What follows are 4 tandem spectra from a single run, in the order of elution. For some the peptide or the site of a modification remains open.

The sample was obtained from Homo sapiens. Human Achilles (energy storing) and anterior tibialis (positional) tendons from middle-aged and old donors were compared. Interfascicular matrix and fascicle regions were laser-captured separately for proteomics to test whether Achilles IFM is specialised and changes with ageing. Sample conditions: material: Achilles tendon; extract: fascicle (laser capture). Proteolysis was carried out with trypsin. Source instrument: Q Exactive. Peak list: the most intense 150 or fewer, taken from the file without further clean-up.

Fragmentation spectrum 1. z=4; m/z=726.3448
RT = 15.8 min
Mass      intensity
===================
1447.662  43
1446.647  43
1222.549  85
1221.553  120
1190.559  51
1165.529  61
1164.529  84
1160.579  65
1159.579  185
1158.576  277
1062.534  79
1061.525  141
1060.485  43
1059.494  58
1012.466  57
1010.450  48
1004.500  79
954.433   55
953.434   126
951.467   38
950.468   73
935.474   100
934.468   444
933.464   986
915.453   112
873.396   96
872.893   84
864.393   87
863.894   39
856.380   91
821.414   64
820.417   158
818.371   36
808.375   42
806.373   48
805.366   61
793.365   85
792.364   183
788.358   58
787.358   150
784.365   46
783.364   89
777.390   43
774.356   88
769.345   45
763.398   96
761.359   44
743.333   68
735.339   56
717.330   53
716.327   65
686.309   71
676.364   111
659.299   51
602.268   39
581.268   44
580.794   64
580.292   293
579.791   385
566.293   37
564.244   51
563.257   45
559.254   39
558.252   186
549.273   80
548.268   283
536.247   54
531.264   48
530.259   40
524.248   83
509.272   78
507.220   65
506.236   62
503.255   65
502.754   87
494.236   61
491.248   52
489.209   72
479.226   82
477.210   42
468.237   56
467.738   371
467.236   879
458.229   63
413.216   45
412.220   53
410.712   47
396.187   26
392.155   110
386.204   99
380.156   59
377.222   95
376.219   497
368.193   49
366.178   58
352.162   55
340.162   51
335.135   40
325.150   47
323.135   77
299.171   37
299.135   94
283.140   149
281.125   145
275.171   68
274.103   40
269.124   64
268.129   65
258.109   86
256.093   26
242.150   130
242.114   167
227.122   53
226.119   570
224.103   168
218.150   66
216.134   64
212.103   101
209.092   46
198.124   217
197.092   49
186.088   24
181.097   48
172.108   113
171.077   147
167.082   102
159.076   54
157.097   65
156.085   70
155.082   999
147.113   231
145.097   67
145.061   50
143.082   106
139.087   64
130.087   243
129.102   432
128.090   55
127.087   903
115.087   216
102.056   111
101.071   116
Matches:
  GPSGPQGPGGPP(+15.99)GP(+15.99)KGNSGEPGAP(+15.99)GSKGDTGAK (prob. 45%)
  GPSGPQGPGGP(+15.99)P(+15.99)GPKGNSGEPGAP(+15.99)GSKGDTGAK (prob. 25%)
  none of these (prob. 30%)
Too few site-determining ions to place the modification firmly.
Peak annotations, taking the likeliest candidate: y(1) (147.113) | y(2) (218.150) | y(3) (275.171) | y(4) (376.219) | y(5) (491.248) | y(6) (548.268) | y(7) (676.364) | y(8) (763.398) | y(9) (820.417) | y(9)²⁺ (410.712) | y(10) (933.464) | y(10)²⁺ (467.236) | y(11) (1004.500) | y(11)²⁺ (502.754) | y(12) (1061.525) | y(12)²⁺ (531.264) | y(13) (1158.576) | y(13)²⁺ (579.791) | b(2) (155.082) | b(3) (242.114) | b(4) (299.135) | b(5) (396.187) | b(6) (524.248) | b(7) (581.268) | b(9) (735.339) | b(10) (792.364) | b(13) (1059.494) | b(19)²⁺ (808.375) | b(20)²⁺ (872.893) | y(1)-H2O (129.102) | y(1)-NH3 (130.087) | y(6)-H2O (530.259) | y(10)-H2O (915.453) | y(10)-H2O²⁺ (458.229) | y(11)-NH3²⁺ (494.236) | b(3)-H2O (224.103) | b(4)-H2O (281.125) | b(6)-H2O (506.236) | b(6)-NH3 (507.220) | b(7)-H2O (563.257) | b(7)-NH3 (564.244) | b(10)-H2O (774.356) | b(20)-H2O²⁺ (863.894) | b(20)-NH3²⁺ (864.393) | a(2) (127.087) | a(5) (368.193) | internal-P(+15.99)G-CO (143.082) | internal-SG (145.061) | internal-TG (159.076) | internal-P(+15.99)G (171.077) | internal-QG (186.088) | internal-PQ-CO (198.124) | internal-GPG (212.103) | internal-SK (216.134) | internal-PQ (226.119) | internal-P(+15.99)K (242.150) | internal-SGE-H2O (256.093) | internal-P(+15.99)GS (258.109) | internal-GPP(+15.99) (268.129) | internal-GPGG (269.124) | internal-SGE (274.103) | internal-GPQ (283.140) | internal-GP(+15.99)K (299.171) | internal-GGPP(+15.99) (325.150) | internal-GPQG (340.162) | internal-P(+15.99)GSK (386.204) | internal-P(+15.99)GP(+15.99)K (412.220) | internal-P(+15.99)KGN (413.216) | internal-PGGPP(+15.99)G (479.226) | internal-PP(+15.99)GP(+15.99)K (509.272) | internal-P(+15.99)GSKGD (558.252) | internal-PP(+15.99)GP(+15.99)KG (566.293) | imm. Q (101.071) | imm. E (102.056) | a(2) M+1 (128.090) | b(2) M+1 (156.085) | internal-PQ M+1 (227.122) | y(4) M+1 (377.222) | y(10)²⁺ M+1 (467.738) | y(10)²⁺ M+2 (468.237) | y(11)²⁺ M+1 (503.255) | y(6) M+1 (549.273) | internal-P(+15.99)GSKGD M+1 (559.254) | y(13)²⁺ M+1 (580.292) | y(13)²⁺ M+2 (580.794) | b(10) M+1 (793.365) | y(9) M+1 (821.414) | b(20)²⁺ M+1 (873.396) | y(10) M+1 (934.468) | y(10) M+2 (935.474) | y(12) M+1 (1062.534) | y(13) M+1 (1159.579) | y(13) M+2 (1160.579)

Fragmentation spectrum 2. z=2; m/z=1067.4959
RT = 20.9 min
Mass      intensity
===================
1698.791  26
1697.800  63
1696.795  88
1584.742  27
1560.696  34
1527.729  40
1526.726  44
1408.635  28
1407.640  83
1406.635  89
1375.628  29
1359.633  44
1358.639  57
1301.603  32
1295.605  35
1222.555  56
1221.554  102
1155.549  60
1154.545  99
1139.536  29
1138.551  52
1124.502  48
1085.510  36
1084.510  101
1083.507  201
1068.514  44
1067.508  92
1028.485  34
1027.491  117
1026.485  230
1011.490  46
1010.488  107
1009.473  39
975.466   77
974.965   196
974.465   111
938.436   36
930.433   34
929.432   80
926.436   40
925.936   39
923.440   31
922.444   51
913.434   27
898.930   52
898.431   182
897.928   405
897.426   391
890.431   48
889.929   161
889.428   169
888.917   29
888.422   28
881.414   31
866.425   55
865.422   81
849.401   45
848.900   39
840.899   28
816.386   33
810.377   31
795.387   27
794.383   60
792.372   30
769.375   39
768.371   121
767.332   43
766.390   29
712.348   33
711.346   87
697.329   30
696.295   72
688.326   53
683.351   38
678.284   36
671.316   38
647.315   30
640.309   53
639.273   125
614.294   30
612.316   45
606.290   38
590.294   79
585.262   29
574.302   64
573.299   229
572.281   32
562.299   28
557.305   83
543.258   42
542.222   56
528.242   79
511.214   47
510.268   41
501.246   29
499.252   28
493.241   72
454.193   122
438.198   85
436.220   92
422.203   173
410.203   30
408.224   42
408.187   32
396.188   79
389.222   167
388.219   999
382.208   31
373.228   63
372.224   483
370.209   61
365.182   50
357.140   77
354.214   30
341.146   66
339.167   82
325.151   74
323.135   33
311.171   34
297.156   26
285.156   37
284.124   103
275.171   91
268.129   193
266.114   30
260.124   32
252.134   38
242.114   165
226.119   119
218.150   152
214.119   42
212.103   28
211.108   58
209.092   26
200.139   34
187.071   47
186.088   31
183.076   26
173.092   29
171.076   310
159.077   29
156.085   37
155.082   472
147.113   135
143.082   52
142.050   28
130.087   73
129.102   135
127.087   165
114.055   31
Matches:
  GEPGPP(+15.99)GPAGFAGPP(+15.99)GADGQP(+15.99)GAK (prob. 75%)
  none of these (prob. 25%)
Peak annotations: y(1) (147.113) | y(2) (218.150) | y(3) (275.171) | y(4) (388.219) | y(6) (573.299) | y(7) (688.326) | y(9) (816.386) | y(10) (929.432) | y(11) (1026.485) | y(12) (1083.507) | y(13) (1154.545) | y(14) (1301.603) | y(15) (1358.639) | y(17) (1526.726) | y(18)²⁺ (792.372) | y(19) (1696.795) | y(19)²⁺ (848.900) | y(20)²⁺ (897.426) | y(21)²⁺ (925.936) | y(22)²⁺ (974.465) | b(2) (187.071) | b(3) (284.124) | b(4) (341.146) | b(5) (438.198) | b(16) (1375.628) | y(1)-H2O (129.102) | y(1)-NH3 (130.087) | y(2)-H2O (200.139) | y(4)-H2O (370.209) | y(5)-NH3 (499.252) | y(20)-H2O²⁺ (888.422) | b(3)-H2O (266.114) | b(4)-H2O (323.135) | a(2) (159.077) | a(5) (410.203) | internal-GPA (226.119) | internal-P(+15.99)GA (242.114) | internal-PGP (252.134) | internal-GPP(+15.99) (268.129) | internal-GPP(+15.99)G (325.151) | internal-P(+15.99)GPA (339.167) | internal-P(+15.99)GAD (357.140) | internal-PGPP(+15.99) (365.182) | internal-P(+15.99)GPAG (396.188) | internal-PGPP(+15.99)G (422.203) | internal-PP(+15.99)GPA (436.220) | internal-PP(+15.99)GAD (454.193) | internal-PP(+15.99)GPAG (493.241) | internal-PAGFAG (501.246) | internal-PP(+15.99)GADG (511.214) | internal-P(+15.99)GADGQ (542.222) | internal-P(+15.99)GPAGF (543.258) | y(4) M+1 (389.222) | y(6) M+1 (574.302) | y(19)²⁺ M+1 (849.401) | y(20)-H2O²⁺ M+1 (888.917) | y(20)²⁺ M+1 (897.928) | y(20)²⁺ M+2 (898.431) | y(20)²⁺ M+3 (898.930) | y(21)²⁺ M+1 (926.436) | y(10) M+1 (930.433) | y(22)²⁺ M+1 (974.965) | y(22)²⁺ M+2 (975.466) | y(11) M+1 (1027.491) | y(11) M+2 (1028.485) | y(12) M+1 (1084.510) | y(12) M+2 (1085.510) | y(13) M+1 (1155.549) | y(15) M+1 (1359.633) | y(17) M+1 (1527.729) | y(19) M+1 (1697.800) | y(19) M+2 (1698.791)

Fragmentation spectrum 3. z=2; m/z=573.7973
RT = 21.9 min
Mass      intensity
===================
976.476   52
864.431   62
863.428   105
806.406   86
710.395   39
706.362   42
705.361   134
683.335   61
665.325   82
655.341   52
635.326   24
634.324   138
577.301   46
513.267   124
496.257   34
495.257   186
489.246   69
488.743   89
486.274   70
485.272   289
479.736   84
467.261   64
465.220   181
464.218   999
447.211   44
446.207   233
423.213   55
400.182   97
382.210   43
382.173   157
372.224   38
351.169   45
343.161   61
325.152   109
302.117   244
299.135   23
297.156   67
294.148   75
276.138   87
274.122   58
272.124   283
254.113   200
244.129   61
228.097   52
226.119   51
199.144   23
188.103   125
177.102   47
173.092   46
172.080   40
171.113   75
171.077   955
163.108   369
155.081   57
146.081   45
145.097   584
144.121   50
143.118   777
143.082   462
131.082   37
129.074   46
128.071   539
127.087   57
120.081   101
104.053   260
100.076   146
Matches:
  GLP(+15.99)GTAGLP(+15.99)GM(+15.99)K (prob. 90%)
Explained intensity: 51%
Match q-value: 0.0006
Order not shown by the fragments: G1-L2, M11-K12
Peak annotations: y(2) (294.148) | y(3) (351.169) | y(4) (464.218) | y(5) (577.301) | y(6) (634.324) | y(7) (705.361) | y(8) (806.406) | y(9) (863.428) | y(10) (976.476) | y(10)²⁺ (488.743) | b(2) (171.113) | b(6) (513.267) | y(2)-H2O (276.138) | y(4)-H2O (446.207) | y(9)-H2O²⁺ (423.213) | y(10)-H2O²⁺ (479.736) | b(6)-H2O (495.257) | a(2) (143.118) | a(6) (485.272) | internal-P(+15.99)GT-H2O (254.113) | internal-P(+15.99)GT (272.124) | internal-P(+15.99)GTA (343.161) | internal-P(+15.99)GTAG (400.182) | imm. M (104.053) | a(2) M+1 (144.121) | y(4)-H2O M+1 (447.211) | y(4) M+1 (465.220) | a(6) M+1 (486.274) | y(10)²⁺ M+1 (489.246) | b(6)-H2O M+1 (496.257) | y(6) M+1 (635.326) | y(7) M+1 (706.362) | y(9) M+1 (864.431)

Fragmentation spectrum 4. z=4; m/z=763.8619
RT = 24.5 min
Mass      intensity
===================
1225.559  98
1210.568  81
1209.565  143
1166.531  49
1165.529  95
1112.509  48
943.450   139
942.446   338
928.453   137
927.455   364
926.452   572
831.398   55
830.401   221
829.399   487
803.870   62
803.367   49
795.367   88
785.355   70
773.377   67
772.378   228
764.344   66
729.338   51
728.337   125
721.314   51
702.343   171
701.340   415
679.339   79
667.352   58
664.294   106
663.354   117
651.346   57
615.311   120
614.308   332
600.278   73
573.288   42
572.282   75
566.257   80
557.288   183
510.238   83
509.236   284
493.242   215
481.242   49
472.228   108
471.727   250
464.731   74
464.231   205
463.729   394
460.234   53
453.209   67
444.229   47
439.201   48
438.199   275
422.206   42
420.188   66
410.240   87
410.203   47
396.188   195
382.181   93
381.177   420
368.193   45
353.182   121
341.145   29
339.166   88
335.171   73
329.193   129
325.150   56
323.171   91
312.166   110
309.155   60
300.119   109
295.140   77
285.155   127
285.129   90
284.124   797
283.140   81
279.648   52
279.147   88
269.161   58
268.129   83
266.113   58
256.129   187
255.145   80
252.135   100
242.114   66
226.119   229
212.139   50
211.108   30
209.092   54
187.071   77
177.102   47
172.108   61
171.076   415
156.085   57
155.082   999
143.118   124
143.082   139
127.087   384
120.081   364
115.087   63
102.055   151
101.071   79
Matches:
  GLP(+15.99)GPP(+15.99)GAP(+15.99)GPQGFQGPPGEPGEPGASGPMGPR (prob. 15%)
  GLP(+15.99)GPPGAP(+15.99)GPQGFQGPP(+15.99)GEPGEPGASGPMGPR (prob. 10%)
  none of these (prob. 75%)
Too few site-determining ions to place the modification firmly.
Peak annotations, taking the likeliest candidate: y(3) (329.193) | y(4) (460.234) | y(5) (557.288) | y(5)²⁺ (279.147) | y(6) (614.308) | y(7) (701.340) | y(8) (772.378) | y(9) (829.399) | y(10) (926.452) | y(10)²⁺ (463.729) | y(12) (1112.509) | y(13) (1209.565) | y(17)²⁺ (795.367) | b(8) (679.339) | y(2)-NH3 (255.145) | y(3)-NH3 (312.166) | b(4)-H2O (323.171) | a(2) (143.118) | a(8) (651.346) | internal-PGA (226.119) | internal-P(+15.99)GA (242.114) | internal-GPP (252.135) | internal-PGE-H2O (266.113) | internal-P(+15.99)GP (268.129) | internal-GPQ (283.140) | internal-PGE (284.124) | internal-GPPG (309.155) | internal-GPP(+15.99)G (325.150) | internal-PP(+15.99)GA (339.166) | internal-GEPG (341.145) | internal-P(+15.99)GPP(+15.99) (381.177) | internal-P(+15.99)GPQ (396.188) | internal-P(+15.99)GPP(+15.99)G (438.199) | internal-P(+15.99)GPQG (453.209) | internal-P(+15.99)GPP(+15.99)GA (509.236) | internal-P(+15.99)GPQGF (600.278) | imm. Q (101.071) | imm. E (102.055) | imm. F (120.081) | y(5)²⁺ M+1 (279.648) | internal-PGE M+1 (285.129) | internal-P(+15.99)GPP(+15.99) M+1 (382.181) | internal-P(+15.99)GPP(+15.99)G M+1 (439.201) | y(10)²⁺ M+1 (464.231) | y(10)²⁺ M+2 (464.731) | internal-P(+15.99)GPP(+15.99)GA M+1 (510.238) | y(6) M+1 (615.311) | y(7) M+1 (702.343) | y(8) M+1 (773.377) | y(9) M+1 (830.401) | y(9) M+2 (831.398) | y(10) M+1 (927.455) | y(10) M+2 (928.453) | y(13) M+1 (1210.568)